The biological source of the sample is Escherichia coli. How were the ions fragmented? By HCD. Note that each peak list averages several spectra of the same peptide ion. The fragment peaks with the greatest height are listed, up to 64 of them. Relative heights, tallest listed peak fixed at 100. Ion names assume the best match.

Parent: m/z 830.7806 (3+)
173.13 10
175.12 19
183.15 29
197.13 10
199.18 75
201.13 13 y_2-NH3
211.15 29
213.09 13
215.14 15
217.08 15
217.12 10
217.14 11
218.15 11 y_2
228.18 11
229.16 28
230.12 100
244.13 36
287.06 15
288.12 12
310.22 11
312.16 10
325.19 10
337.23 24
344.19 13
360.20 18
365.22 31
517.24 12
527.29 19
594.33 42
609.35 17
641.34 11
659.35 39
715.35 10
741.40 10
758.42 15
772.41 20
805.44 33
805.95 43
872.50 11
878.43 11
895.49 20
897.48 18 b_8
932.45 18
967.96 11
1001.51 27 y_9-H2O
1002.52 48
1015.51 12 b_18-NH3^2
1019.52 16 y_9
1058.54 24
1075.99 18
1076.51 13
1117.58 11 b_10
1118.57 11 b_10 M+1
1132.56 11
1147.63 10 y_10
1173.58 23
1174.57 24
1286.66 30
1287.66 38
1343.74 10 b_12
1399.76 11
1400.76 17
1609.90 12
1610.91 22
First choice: QLRDAEALYGLLKEEMGEILAK
Probability: 60%
Not ruled out: another sequence or form (40%)